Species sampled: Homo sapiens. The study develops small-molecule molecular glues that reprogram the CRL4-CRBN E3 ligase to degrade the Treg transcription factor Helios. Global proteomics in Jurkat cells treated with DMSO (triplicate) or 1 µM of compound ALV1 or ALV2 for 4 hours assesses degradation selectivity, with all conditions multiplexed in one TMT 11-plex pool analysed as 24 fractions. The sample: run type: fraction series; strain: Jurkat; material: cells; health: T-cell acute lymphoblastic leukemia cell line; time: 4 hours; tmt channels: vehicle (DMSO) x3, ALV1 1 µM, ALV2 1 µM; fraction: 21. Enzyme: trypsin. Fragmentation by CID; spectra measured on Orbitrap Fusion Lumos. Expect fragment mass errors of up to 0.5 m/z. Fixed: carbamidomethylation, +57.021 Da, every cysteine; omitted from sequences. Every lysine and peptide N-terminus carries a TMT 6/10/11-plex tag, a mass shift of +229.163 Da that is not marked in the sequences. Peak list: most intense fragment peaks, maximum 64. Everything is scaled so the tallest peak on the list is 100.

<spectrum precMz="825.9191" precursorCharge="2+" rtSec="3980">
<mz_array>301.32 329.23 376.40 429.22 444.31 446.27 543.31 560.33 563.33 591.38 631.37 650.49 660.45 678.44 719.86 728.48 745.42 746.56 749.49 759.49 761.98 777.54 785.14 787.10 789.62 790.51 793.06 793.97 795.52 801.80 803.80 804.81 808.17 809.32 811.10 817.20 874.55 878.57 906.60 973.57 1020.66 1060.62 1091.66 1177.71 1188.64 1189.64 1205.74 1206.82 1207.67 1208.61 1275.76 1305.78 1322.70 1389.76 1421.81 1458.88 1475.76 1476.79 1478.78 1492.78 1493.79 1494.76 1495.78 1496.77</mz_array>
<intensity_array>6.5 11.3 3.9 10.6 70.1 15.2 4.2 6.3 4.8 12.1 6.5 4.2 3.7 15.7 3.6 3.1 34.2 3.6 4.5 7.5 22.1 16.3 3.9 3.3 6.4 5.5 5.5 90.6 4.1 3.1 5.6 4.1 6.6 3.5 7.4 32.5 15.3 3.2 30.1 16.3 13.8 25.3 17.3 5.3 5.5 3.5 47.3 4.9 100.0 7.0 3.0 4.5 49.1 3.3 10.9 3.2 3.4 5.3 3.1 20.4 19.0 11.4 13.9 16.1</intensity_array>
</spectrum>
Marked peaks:
m/z 1207.67: y11
m/z 444.31: b2
m/z 1322.70: y12
m/z 1205.74: b9
m/z 745.42: y7
m/z 817.20: precursor-H2O++
m/z 906.60: b6
m/z 1060.62: y10
m/z 1091.66: b8
m/z 777.54: b5
m/z 973.57: y9
m/z 678.44: b4
m/z 874.55: y8
m/z 446.27: y4
m/z 1020.66: b7
m/z 591.38: b3
m/z 329.23: b1
m/z 759.49: b5-H2O
m/z 1208.61: y11 iso1
m/z 301.32: a1
m/z 631.37: y6
m/z 560.33: y5
m/z 1188.64: b9-NH3
m/z 1476.79: b12
m/z 1177.71: a9
m/z 1206.82: b9 iso1
m/z 749.49: a5
m/z 650.49: a4
m/z 543.31: y5-NH3
m/z 660.45: b4-H2O
m/z 746.56: y7 iso1
m/z 1389.76: b11
m/z 878.57: a6
m/z 1458.88: b12-H2O
m/z 728.48: y7-NH3
Assignment: VDFSVENANPSSR
ID confidence: 0.99
Could also be: none
Chemical formula: C67[13C]4H112N19[15N]O25
Calculated mass: 1649.8212 Da
Mass error: +1.5 ppm
Share of listed intensity explained: 67%
Bond coverage: 11 of 12
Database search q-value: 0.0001
From protein: Guanine nucleotide exchange protein SMCR8 (SMCR8, Q8TEV9)
Taxon: Homo sapiens